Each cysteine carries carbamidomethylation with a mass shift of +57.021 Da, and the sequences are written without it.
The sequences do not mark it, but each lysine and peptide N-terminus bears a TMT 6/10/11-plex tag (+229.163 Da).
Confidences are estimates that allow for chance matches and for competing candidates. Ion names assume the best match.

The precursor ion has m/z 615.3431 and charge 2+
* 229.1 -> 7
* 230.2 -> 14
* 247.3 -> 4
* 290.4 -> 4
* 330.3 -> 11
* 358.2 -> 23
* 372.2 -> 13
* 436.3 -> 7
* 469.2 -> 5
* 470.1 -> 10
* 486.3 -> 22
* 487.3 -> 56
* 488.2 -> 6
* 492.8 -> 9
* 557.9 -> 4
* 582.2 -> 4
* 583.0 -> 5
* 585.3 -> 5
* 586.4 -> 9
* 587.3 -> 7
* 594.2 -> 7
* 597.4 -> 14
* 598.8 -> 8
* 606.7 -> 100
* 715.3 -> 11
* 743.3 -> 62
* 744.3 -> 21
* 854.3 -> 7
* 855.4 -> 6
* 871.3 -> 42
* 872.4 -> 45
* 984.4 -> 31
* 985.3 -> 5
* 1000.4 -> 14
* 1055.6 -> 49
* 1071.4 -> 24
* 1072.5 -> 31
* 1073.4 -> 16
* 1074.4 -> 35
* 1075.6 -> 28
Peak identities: {"487.3": "y4", "744.3": "y6", "872.4": "y7", "358.2": "b1", "486.3": "b2", "743.3": "b4", "871.3": "b5", "984.4": "b6", "1055.6": "b7", "229.1": "y2-NH3", "469.2": "b2-NH3", "330.3": "a1", "586.4": "a3", "715.3": "a4", "606.7": "p-H2O++", "488.2": "y4 13C", "985.3": "b6 13C"}
Rank 1: QQQEQIAR
Probability: 99%
Elemental formula: C48[13C]4H89N16[15N]O17
Explained intensity: 65%
Cleavages seen: 6 of 7
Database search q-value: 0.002
Observed mass: 1228.672 Da

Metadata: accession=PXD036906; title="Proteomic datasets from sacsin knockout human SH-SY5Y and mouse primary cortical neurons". Biological source: Mus musculus. Proteins were proteolysed with trypsin. The data were collected using CID fragmentation. Fragment m/z values are accurate only to about 0.5.